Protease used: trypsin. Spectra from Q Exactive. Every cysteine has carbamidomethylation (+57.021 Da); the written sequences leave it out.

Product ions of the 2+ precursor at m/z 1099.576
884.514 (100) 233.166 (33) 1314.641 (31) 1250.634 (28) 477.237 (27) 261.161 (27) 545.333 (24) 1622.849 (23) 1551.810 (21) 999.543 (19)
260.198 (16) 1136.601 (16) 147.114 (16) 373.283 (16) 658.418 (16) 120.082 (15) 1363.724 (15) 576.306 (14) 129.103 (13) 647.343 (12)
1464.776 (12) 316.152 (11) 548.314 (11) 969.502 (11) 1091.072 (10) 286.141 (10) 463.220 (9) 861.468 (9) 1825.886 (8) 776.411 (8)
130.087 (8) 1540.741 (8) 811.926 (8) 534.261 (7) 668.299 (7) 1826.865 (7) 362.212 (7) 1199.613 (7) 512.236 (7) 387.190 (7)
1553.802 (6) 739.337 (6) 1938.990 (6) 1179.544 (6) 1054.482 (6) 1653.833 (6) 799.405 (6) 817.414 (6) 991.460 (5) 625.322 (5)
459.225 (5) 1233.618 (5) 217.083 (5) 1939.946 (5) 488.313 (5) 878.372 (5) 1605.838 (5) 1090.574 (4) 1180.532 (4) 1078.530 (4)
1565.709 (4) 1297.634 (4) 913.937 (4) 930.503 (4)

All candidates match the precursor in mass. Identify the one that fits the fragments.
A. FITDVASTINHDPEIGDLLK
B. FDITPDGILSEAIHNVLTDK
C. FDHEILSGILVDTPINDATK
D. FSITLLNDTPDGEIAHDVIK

Pick A, FITDVASTINHDPEIGDLLK. Series b and y, matched ions: 28 for A, 3 for B, 1 for C and 2 for D.

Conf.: 99%
What each peak is: 147.114: y1, 260.198: y2, 373.283: y3, 488.313: y4, 545.333: y5, 658.418: y6, 884.514: y8, 999.543: y9, 1136.601: y10, 1250.634: y11, 1363.724: y12, 1464.776: y13, 1551.810: y14, 776.411: y14^2+, 1622.849: y15, 811.926: y15^2+, 861.468: y16^2+, 969.502: y18^2+, 261.161: b2, 362.212: b3, 477.237: b4, 576.306: b5, 647.343: b6, 1199.613: b11, 1314.641: b12, 1540.741: b14, 1653.833: b15, 1825.886: b17, 129.103: y1-H2O, 130.087: y1-NH3, 1233.618: y11-NH3, 1605.838: y15-NH3, 459.225: b4-H2O, 817.414: b8-H2O, 930.503: b9-H2O, 233.166: a2, 548.314: a5, 1090.574: precursor-H2O^2+, 1091.072: precursor-NH3^2+, 217.083: int(TD), 286.141: int(DVA), 316.152: int(TDV), 387.190: int(TDVA), 512.236: int(PEIGD), 625.322: int(PEIGDL), 120.082: immonium F